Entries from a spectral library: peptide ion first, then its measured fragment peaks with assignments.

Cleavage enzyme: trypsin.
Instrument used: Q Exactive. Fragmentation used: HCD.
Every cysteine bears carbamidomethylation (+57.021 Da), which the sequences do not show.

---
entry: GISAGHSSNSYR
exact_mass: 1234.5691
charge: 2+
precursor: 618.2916
ions:
  86.097: 0.164  # imm L/I
  96.776: 0.125
  101.071: 0.066
  110.072: 0.135  # imm H
  126.054: 0.060
  129.102: 0.312
  138.055: 0.116
  143.118: 0.564  # a2
  147.112: 0.070
  158.092: 0.069  # y1-NH3
  167.093: 0.077  # internal GH-CO
  168.064: 0.058
  171.113: 0.317  # b2
  175.119: 0.341  # y1
  195.088: 0.066  # internal GH
  200.138: 0.063
  204.086: 0.072
  218.148: 0.062
  240.134: 0.182  # b3-H2O
  257.124: 0.070
  258.145: 0.214  # b3
  261.155: 0.085
  273.117: 0.058
  302.100: 0.070
  311.171: 0.141  # b4-H2O
  319.168: 0.062
  329.179: 0.062  # b4
  353.178: 0.109
  401.167: 0.080
  416.687: 0.079  # y7-H2O++
  424.218: 0.098
  425.221: 0.150
  425.693: 0.438  # y7++
  436.684: 0.064
  454.202: 0.287  # y8++
  485.247: 0.280
  489.723: 0.279  # y9++
  495.268: 0.154  # a6
  505.225: 0.064
  505.258: 0.058
  512.766: 0.064
  513.269: 0.096
  523.264: 0.144  # b6
  524.234: 0.162  # y10-H2O++
  533.239: 1.000  # y10++
  565.217: 0.088
  565.723: 0.131
  589.779: 0.077  # y11++
  600.301: 0.201
  600.769: 0.107
  601.273: 0.184
  609.286: 0.283  # parent-H2O++
  626.289: 0.227  # y5
  652.301: 0.084
  713.320: 0.704  # y6
  780.363: 0.069
  831.422: 0.063
  850.379: 0.248  # y7
  851.369: 0.062
  907.402: 0.438  # y8
  978.440: 0.181  # y9
  1037.464: 0.122
  1065.469: 0.312  # y10
  1108.501: 0.143
Estimated probability: 0.99